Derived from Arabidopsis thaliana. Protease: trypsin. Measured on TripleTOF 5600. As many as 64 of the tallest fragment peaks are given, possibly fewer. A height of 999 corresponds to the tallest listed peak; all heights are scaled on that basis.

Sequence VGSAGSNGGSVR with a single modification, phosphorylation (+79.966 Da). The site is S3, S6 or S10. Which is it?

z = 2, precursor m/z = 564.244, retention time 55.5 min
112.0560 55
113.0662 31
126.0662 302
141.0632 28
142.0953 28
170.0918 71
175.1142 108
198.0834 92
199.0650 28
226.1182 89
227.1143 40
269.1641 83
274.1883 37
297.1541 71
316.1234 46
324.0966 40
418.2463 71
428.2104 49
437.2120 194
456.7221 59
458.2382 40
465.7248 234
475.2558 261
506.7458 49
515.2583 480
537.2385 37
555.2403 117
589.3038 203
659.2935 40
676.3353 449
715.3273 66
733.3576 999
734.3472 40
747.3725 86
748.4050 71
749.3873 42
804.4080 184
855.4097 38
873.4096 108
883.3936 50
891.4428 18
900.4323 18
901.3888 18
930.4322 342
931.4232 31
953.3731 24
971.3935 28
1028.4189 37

y7 at 676.3353, y8 at 733.3576 and y9 at 804.4080 can be matched with the modification on S3, but not with it on S6. S3 fits y5 at 475.2558, y7 at 676.3353 and y8 at 733.3576; the alternative, S10, fails to. VGS[Phospho]AGSNGGSVR, with S3 as the site.

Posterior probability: 99%
Assignments:
b3-H3PO4	226.1182
y2	274.1883
b4-H3PO4	297.1541
internal GSNG	316.1234
b3	324.0966
y4	418.2463
y10-H3PO4++	437.2120
y5-NH3	458.2382
y11-H3PO4++	465.7248
y5	475.2558
p-H3PO4++	515.2583
p-H2O++	555.2403
y6	589.3038
y7	676.3353
y8	733.3576
y9	804.4080
b11-H3PO4	855.4097
y10-H3PO4	873.4096
y11-H3PO4	930.4322
b11	953.3731
y10	971.3935
y11	1028.4189